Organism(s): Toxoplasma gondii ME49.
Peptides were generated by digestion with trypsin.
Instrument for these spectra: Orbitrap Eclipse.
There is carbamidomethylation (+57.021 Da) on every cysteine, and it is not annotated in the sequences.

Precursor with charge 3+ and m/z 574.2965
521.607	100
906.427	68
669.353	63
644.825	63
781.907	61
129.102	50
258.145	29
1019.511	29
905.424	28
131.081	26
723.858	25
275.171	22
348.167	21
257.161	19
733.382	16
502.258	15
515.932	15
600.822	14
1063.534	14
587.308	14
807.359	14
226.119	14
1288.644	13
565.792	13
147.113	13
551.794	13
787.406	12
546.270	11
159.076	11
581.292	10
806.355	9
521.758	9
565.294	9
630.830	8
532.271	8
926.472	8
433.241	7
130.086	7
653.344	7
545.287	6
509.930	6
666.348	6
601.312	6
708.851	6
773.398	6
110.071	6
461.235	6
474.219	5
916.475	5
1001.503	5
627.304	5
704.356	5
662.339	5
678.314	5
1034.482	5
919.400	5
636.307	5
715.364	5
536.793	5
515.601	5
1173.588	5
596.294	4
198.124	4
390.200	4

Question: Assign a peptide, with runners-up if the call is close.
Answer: SAPQHQRPTSAVADQK (0.99)

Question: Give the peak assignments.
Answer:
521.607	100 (y14 3+)
906.427	68 (unknown)
669.353	63 (y12 2+)
644.825	63 (unknown)
781.907	61 (y14 2+)
129.102	50 (y1-H2O)
258.145	29 (y2-NH3)
1019.511	29 (unknown)
905.424	28 (unknown)
131.081	26 (a2)
723.858	25 (b14 2+)
275.171	22 (y2)
348.167	21 (unknown)
257.161	19 (y2-H2O)
733.382	16 (y13 2+)
502.258	15 (b9 2+)
515.932	15 (unknown)
600.822	14 (y11 2+)
1063.534	14 (unknown)
587.308	14 (unknown)
807.359	14 (unknown)
226.119	14 (unknown)
1288.644	13 (unknown)
565.792	13 (unknown)
147.113	13 (y1)
551.794	13 (unknown)
787.406	12 (b7-H2O)
546.270	11 (unknown)
159.076	11 (b2)
581.292	10 (b11 2+)
806.355	9 (unknown)
521.758	9 (unknown)
565.294	9 (unknown)
630.830	8 (b12 2+)
532.271	8 (unknown)
926.472	8 (unknown)
433.241	7 (unknown)
130.086	7 (y1-NH3)
653.344	7 (unknown)
545.287	6 (y15 3+)
509.930	6 (unknown)
666.348	6 (b13 2+)
601.312	6 (unknown)
708.851	6 (unknown)
773.398	6 (y14-NH3 2+)
110.071	6 (imm. H)
461.235	6 (y4)
474.219	5 (unknown)
916.475	5 (y9)
1001.503	5 (unknown)
627.304	5 (unknown)
704.356	5 (unknown)
662.339	5 (unknown)
678.314	5 (unknown)
1034.482	5 (unknown)
919.400	5 (unknown)
636.307	5 (unknown)
715.364	5 (unknown)
536.793	5 (y10 2+)
515.601	5 (unknown)
1173.588	5 (unknown)
596.294	4 (unknown)
198.124	4 (unknown)
390.200	4 (y3)